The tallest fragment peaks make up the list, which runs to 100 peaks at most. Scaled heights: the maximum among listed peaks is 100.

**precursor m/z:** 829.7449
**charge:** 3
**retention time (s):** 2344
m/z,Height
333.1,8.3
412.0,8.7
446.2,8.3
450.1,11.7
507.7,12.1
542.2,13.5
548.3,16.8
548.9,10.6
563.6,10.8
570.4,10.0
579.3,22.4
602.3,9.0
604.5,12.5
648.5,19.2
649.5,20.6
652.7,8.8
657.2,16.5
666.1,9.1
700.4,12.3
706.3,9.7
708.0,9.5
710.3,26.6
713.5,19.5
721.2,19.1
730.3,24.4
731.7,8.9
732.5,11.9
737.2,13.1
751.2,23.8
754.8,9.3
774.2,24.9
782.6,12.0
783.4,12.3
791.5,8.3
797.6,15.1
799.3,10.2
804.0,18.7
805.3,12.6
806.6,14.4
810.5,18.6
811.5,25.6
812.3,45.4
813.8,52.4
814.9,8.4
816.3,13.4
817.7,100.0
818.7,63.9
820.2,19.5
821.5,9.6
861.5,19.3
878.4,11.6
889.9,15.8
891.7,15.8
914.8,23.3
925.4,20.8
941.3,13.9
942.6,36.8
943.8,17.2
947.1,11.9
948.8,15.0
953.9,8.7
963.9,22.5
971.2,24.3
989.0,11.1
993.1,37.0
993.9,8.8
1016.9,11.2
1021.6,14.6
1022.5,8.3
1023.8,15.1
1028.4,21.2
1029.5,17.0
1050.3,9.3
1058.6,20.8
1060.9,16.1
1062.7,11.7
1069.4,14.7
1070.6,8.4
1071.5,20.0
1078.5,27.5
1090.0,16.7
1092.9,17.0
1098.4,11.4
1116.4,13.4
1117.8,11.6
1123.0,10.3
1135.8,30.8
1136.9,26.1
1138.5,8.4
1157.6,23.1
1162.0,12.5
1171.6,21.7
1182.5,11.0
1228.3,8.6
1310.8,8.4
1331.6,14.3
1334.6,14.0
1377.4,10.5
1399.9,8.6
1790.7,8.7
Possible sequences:
#1 GMTRPLSTLISSSQSCQYTLDAK (0.99)
Chemical formula: C104H175N29O37S2
Taxon: Homo sapiens
Measured neutral mass: 2486.213 Da
Fragment annotation: 333.1 y3, 710.3 y6, 941.3 y8, 1028.4 y9, 666.1 y12^2+, 1157.6 b11, 579.3 b11^2+, 1331.6 b13, 730.3 b14^2+, 774.2 b15^2+, 971.2 b18^2+, 1135.8 b21^2+, 1138.5 y10-H2O, 446.2 y4 or b4, 813.8 y15-H2O^2+ or y15-NH3^2+, 1021.6 b19^2+ or y19^2+, 1029.5 y9 M+1

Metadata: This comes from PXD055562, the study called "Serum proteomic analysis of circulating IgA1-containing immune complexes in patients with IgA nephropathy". Derived from Homo sapiens. Peptides were generated by digestion with trypsin. Measurements were performed with LTQ Orbitrap Velos as the instrument. Fragment masses are of low resolution, good to about 0.5 m/z.